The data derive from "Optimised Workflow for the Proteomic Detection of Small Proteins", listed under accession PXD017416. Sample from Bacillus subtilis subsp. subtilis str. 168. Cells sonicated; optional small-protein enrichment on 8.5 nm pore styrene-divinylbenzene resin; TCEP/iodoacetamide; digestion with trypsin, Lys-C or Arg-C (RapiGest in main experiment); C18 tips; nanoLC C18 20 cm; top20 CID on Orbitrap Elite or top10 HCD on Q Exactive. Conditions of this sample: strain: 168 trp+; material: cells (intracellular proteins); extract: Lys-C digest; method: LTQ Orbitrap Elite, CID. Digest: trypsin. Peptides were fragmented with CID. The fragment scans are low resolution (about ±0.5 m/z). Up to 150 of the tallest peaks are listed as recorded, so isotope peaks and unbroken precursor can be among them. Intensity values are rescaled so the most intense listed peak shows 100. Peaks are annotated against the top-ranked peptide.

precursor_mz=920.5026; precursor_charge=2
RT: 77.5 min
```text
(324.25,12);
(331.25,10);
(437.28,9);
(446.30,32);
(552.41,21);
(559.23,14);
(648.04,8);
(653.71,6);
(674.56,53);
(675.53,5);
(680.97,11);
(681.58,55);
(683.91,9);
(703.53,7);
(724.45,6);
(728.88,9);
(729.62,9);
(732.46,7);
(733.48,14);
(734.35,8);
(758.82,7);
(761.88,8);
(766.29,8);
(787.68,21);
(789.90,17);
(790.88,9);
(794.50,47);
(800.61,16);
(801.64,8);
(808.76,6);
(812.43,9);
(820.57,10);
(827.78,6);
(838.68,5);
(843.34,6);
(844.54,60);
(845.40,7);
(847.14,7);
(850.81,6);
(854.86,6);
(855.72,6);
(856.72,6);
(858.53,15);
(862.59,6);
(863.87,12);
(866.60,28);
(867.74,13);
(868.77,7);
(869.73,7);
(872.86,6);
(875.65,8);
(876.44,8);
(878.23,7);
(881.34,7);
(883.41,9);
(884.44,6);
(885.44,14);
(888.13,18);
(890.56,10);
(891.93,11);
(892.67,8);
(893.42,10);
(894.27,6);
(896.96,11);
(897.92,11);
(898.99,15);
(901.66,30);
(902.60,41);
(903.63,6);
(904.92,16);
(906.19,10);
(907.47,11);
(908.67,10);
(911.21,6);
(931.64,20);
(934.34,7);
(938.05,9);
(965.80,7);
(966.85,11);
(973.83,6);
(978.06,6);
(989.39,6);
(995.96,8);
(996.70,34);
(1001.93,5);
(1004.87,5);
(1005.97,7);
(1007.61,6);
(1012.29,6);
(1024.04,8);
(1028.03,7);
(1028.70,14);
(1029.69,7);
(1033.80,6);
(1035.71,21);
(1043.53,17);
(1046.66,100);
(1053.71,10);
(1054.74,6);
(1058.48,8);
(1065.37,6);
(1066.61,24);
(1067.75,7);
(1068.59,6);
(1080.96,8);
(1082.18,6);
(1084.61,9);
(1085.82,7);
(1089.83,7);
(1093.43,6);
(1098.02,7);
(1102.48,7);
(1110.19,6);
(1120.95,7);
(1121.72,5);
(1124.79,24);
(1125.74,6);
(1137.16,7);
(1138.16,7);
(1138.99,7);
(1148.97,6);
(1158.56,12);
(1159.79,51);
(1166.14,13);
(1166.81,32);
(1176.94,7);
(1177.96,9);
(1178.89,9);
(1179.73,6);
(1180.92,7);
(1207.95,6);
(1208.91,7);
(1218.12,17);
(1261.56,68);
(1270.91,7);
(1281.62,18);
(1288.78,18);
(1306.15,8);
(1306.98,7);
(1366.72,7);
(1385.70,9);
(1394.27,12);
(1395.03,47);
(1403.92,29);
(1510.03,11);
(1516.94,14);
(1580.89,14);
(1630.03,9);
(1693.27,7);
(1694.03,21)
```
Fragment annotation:
y3+ +ALK: 331.25
y4+ +D: 446.30
y5+ +I: 559.23
y6+ +D: 674.56
y7+ +L: 787.68
y8+ +G: 844.54
y9+ +S: 931.64
y10+ +D: 1046.66
y11+ +I: 1159.79
y12+ +E: 1288.78
y13+ +D: 1403.92
y14+ +L: 1516.94
y15+ +I: 1630.03
b3+ +(+26)-IAI: 324.25
b4+ +L: 437.28
b5+ +D: 552.41
b6+ +E: 681.58
b7+ +I: 794.50
b9+ +DS: 996.70
b10+ +G: 1053.71
b11+ +L: 1166.81
b12+ +D: 1281.62
b13+ +I: 1395.03
b14+ +D: 1510.03
b15+ +A: 1580.89
b16+ +L: 1694.03
y10-H2O+: 1028.70
y12-H2O+: 1270.91
b10-H2O+: 1035.71
y6+ iso1: 675.53
y8+ iso1: 845.40
b10+ iso1: 1054.74
Match: (+26)-IAILDEIDSGLDIDALK
Reliability: highly likely
Could also be: none in contention
Mods: an acetaldehyde adduct on the N-terminus
Calculated mass: 1838.9877 Da
Precursor error: +1.6 ppm
Bond coverage: 15 of 16
Residues whose order the peaks leave open: I1-A2